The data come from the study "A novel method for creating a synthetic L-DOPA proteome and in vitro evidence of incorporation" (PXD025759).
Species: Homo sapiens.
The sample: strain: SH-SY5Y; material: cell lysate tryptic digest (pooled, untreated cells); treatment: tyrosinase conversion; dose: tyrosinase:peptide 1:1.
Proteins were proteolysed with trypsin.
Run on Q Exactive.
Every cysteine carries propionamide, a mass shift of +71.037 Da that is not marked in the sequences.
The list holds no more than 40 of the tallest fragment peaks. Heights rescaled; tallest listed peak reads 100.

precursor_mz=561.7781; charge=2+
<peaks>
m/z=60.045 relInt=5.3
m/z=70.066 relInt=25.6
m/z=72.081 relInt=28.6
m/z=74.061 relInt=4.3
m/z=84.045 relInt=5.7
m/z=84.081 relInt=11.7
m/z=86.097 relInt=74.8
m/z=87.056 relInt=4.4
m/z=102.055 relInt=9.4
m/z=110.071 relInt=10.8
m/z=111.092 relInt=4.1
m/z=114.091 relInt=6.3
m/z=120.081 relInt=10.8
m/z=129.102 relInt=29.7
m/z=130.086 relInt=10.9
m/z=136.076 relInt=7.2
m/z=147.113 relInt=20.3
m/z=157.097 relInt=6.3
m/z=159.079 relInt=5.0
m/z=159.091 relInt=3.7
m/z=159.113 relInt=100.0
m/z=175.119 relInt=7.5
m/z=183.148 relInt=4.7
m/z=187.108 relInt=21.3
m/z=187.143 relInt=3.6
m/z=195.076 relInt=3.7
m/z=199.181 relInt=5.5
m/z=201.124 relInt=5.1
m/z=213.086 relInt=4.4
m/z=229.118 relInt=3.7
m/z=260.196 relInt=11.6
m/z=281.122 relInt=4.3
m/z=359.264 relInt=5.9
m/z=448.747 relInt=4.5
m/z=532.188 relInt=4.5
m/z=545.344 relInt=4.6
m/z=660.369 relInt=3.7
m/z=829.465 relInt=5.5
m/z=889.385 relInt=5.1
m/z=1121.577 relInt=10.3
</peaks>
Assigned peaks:
147.113 y1 +K
260.196 y2 +L
359.264 y3 +V
545.344 y4 +W
660.369 y5 +D
187.108 b2 +SV
129.102 y1-H2O
130.086 y1-NH3
60.045 a1
159.113 a2
201.124 VE-CO internal
229.118 VE internal
72.081 immonium V
84.045 immonium E-H2O
84.081 immonium K-NH3
86.097 immonium L/I
102.055 immonium E
159.091 immonium W
Possible peptides:
1. SVEM[Oxidation]DWVLK (confidence 0.99)
Elemental formula: C50H79N11O16S
Intensity explained: 71%
Protein's organism: Homo sapiens
Peptide ends: one end was not made by the enzyme
Residues whose order the peaks leave open: S1-V2, E3-M4